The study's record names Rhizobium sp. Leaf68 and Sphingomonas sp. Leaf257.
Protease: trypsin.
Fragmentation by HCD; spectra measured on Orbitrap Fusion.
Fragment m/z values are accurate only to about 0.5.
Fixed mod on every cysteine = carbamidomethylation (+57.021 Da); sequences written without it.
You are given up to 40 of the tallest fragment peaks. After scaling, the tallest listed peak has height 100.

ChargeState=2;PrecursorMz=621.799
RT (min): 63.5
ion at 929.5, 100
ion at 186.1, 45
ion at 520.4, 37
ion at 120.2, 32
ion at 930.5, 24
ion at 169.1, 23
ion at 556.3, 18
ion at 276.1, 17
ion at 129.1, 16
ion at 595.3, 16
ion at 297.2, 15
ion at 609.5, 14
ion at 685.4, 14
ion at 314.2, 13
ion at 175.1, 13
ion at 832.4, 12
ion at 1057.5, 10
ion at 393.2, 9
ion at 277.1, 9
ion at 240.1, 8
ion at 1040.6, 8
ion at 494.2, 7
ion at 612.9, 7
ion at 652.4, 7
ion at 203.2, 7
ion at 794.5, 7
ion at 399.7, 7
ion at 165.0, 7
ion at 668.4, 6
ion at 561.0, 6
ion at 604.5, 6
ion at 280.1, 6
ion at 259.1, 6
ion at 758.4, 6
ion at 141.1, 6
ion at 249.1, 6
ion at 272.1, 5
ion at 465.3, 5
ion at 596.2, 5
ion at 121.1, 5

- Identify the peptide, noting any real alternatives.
  GQQPFEYFAR (prob. 99%)

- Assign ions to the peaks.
  immonium F (120.2), b2-17 (169.1), y1 (175.1), b2 (186.1), b3-17 (297.2), b3 (314.2), y3 or b4-18 (393.2), y7^2+ (465.3), y8-18^2+ (520.4), y4 (556.3), precursor-18^2+ (612.9), y5-17 (668.4), y5 (685.4), y6 (832.4), y7 (929.5), y7 M+1 (930.5), y8 (1057.5)